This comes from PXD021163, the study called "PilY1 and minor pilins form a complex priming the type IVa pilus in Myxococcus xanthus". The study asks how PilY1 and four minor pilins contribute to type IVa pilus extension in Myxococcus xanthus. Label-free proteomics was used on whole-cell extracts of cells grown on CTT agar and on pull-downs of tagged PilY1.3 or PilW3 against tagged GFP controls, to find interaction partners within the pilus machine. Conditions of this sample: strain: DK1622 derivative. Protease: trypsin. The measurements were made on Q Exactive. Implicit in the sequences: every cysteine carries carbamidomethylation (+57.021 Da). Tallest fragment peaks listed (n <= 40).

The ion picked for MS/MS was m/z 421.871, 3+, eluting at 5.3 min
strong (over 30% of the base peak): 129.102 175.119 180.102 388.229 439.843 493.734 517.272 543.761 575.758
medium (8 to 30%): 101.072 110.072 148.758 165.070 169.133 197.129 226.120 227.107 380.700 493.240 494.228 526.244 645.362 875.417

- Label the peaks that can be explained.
  101.072 is imm. Q | 175.119 is y1 | 197.129 is b2-CH4SO | 380.700 is y6^2 | 388.229 is y3 | 493.240 is y8-H2O^2 | 493.734 is y8-NH3^2 | 517.272 is y4 | 543.761 is y9-CH4SO^2 | 575.758 is y9^2 | 645.362 is y5 | 875.417 is y7

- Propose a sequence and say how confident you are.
  IM[Oxidation]QDDKENVR
Match probability: 99%
Next best: -

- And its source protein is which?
  Membrane protein (MXAN_6520, Q1CY80), residues 101 to 110.